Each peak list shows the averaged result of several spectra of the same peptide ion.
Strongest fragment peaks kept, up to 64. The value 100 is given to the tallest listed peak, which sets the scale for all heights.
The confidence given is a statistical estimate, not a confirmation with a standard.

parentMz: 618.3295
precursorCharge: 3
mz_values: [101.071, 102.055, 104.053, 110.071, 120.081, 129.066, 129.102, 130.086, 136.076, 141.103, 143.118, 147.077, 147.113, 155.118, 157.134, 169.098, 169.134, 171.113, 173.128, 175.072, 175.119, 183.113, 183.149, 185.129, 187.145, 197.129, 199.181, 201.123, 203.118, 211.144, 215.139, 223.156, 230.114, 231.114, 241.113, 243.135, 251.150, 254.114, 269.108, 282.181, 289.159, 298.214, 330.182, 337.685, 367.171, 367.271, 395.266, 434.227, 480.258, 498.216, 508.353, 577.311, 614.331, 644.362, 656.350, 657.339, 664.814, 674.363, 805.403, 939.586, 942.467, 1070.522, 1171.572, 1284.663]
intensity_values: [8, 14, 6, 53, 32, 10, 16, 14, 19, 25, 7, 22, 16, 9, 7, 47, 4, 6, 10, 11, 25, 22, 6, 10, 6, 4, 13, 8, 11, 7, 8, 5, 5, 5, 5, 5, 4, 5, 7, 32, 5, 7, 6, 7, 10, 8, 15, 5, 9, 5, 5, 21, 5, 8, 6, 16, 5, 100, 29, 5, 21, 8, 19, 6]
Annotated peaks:
y_1 +R: 175.119
y_4 +GFT: 480.258
y_5 +P: 577.311
y_5²⁺: 289.159
y_6 +P: 674.363
y_6²⁺: 337.685
y_7 +M: 805.403
y_8 +H: 942.467
y_9 +Q: 1070.522
y_10 +T: 1171.572
y_11 +I: 1284.663
b_2 +SS: 175.072
y_3-H2O²⁺: 203.118
y_6-H2O: 656.350
y_6-NH3: 657.339
b_3-H2O: 254.114
a_2: 147.077
int. PA-CO: 141.103
int. AL-CO: 157.134
int. PA: 169.098
int. AL: 185.129
int. IT-CO: 187.145
int. IT-H2O: 197.129
int. IT: 215.139
int. TQ: 230.114
int. HM-CO: 241.113
int. HM: 269.108
int. PAL: 282.181
int. ALL: 298.214
int. TQH: 367.171
int. PALL: 395.266
int. TQHM: 498.216
int. PALLI: 508.353
imm(Q): 101.071
imm(M): 104.053
imm(H): 110.071
imm(F): 120.081
Putative peptide: SSPALLITQHMPPGFTR (99%)
Elemental formula: C83H133N23O23S
Protein: Protein-glutamate methylesterase/protein-glutamine glutaminase (cheB, P07330)
Protein positions: 181-197

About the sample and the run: Organism(s): Escherichia coli. Ion dissociation was performed by HCD.